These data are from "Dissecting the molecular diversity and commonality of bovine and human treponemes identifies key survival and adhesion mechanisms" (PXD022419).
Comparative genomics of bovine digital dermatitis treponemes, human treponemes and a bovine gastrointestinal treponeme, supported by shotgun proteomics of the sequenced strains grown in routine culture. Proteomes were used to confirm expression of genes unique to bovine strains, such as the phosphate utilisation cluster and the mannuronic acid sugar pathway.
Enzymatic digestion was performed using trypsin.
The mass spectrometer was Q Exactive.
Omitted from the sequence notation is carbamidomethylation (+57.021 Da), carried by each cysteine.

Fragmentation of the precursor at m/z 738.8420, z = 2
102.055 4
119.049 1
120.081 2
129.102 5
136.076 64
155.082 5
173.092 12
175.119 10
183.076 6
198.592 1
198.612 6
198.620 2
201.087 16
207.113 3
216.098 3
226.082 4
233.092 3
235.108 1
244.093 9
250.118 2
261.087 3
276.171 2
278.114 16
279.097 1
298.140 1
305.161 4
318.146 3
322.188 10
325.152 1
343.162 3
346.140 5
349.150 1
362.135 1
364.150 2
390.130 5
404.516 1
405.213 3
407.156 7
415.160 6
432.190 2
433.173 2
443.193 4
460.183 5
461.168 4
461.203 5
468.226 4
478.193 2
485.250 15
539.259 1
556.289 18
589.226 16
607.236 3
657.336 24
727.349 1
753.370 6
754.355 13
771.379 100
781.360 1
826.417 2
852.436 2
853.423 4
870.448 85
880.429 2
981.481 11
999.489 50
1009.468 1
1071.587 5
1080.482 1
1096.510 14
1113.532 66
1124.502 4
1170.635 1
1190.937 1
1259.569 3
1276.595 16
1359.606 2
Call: EAYNEVNTAYFR (very strong)
Modified residues: none; Formula: C66H93N17O22; Precursor error: +0.9 ppm; Explained intensity: 88%; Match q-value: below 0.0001; Precursor neutral mass: 1475.669 Da
Labelled peaks:
y1 175.119
y2 322.188
y3 485.250
y4 556.289
y5 657.336
y6 771.379
y7 870.448
y8 999.489
y9 1113.532
y10 1276.595
b2 201.087
b3 364.150
b4 478.193
b5 607.236
y2-NH3 305.161
y3-NH3 468.226
y4-NH3 539.259
y6-H2O 753.370
y6-NH3 754.355
y7-H2O 852.436
y7-NH3 853.423
y8-H2O 981.481
y9-NH3 1096.510
y10-NH3 1259.569
b2-H2O 183.076
b3-H2O 346.140
b4-H2O 460.183
b4-NH3 461.168
b5-H2O 589.226
a1 102.055
a2 173.092
internal AY-CO 207.113
internal NT 216.098
internal NE-H2O 226.082
internal AY 235.108
internal NE 244.093
internal YN-CO 250.118
internal YN 278.114
internal NEV-H2O 325.152
internal NEV 343.162
internal AYN 349.150
internal YNE 407.156
imm. F 120.081
imm. Y 136.076